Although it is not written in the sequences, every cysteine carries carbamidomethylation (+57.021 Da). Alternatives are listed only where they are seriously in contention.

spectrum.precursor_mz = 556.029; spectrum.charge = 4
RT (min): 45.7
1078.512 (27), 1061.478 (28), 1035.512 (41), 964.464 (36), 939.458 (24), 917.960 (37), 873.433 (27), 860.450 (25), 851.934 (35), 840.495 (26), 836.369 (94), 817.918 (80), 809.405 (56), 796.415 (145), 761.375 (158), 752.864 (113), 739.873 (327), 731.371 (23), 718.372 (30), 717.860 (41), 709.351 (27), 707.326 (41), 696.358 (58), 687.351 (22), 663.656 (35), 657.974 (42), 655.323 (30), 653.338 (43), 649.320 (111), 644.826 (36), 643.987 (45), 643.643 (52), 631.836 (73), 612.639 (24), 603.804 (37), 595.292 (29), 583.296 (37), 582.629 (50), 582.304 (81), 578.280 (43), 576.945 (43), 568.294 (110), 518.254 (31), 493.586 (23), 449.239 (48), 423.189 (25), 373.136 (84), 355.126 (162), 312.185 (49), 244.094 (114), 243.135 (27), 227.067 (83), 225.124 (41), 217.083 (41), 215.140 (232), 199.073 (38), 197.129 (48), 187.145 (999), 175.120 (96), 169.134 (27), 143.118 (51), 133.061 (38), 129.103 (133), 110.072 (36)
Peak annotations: none made
Leading candidate: none found

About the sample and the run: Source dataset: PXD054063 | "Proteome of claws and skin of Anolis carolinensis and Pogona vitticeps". The study covers Anolis carolinensis and Pogona vitticeps. Experimental condition: material: back skin. Digestion of the proteins employed trypsin. The mass spectrometer used was Orbitrap Exploris 480, with HCD as the fragmentation method.